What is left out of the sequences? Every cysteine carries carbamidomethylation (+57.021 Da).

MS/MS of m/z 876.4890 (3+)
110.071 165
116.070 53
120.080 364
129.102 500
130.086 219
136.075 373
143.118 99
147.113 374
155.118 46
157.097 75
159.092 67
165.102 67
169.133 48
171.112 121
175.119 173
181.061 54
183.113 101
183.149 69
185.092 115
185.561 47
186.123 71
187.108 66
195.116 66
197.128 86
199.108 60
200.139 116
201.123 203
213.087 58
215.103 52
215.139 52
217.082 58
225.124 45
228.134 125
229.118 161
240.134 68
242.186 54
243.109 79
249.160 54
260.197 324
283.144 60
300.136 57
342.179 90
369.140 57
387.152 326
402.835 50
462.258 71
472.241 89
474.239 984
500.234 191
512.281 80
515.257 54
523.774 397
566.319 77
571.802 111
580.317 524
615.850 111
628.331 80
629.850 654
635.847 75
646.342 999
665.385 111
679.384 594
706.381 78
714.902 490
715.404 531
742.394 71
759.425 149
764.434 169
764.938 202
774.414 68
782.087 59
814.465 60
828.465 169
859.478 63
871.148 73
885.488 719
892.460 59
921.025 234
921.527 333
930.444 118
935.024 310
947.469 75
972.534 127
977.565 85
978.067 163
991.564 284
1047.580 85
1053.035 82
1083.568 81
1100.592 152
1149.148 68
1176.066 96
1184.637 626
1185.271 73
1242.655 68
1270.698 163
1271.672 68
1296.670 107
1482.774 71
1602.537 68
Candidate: [Acetyl]-RRYASVGDVIVVAVQNVIPSSDIK - possible
Neutral mass: 2626.445 Da
What each peak is: y6 646.342; b8(2+) 474.239; b16(2+) 885.488; b11(2+) 629.850; b22(2+) 1184.637; b12(2+) 679.384; b13(2+) isotope 715.404; b10(2+) 580.317; y1-H2O 129.102; b13(2+) 714.902; b9(2+) 523.774; y1 147.113; immonium Y 136.075; int PSSD 387.152; y2 260.197; b17(2+) 935.024; b18(2+) 991.564; y1-NH3 130.086; int DI-CO 201.123; b14(2+) isotope 764.938; int PSSDI 500.234; b15(2+) 828.465; b14(2+) 764.434; y12 1270.698; int DI 229.118; y10 1100.592; y7 759.425; y9 972.534; int VQ 228.134; int VA 171.112; b8-NH3 930.444; int VQ-CO 200.139; int PS 185.092; b10-NH3(2+) 571.802; int VA-CO 143.118; int VQN 342.179; y10-NH3 1083.568; y6-H2O 628.331; int QN 243.109; b8 947.469; int VG 157.097; y7-NH3 742.394; y4 462.258; int SV 187.108; b9-NH3(2+) 515.257; y2-H2O 242.186; int DV 215.103

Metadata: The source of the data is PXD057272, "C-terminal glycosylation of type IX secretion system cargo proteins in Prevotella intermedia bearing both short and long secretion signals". Origin (species): Prevotella intermedia ATCC 25611 = DSM 20706. Conditions of this sample: strain: ATCC 25611; medium: brain-heart infusion and tryptic soy broth with hemin, vitamin K and cysteine; time: 24 h growth. Digestion protease: trypsin. Tandem mass spectra were obtained on Orbitrap Fusion Lumos.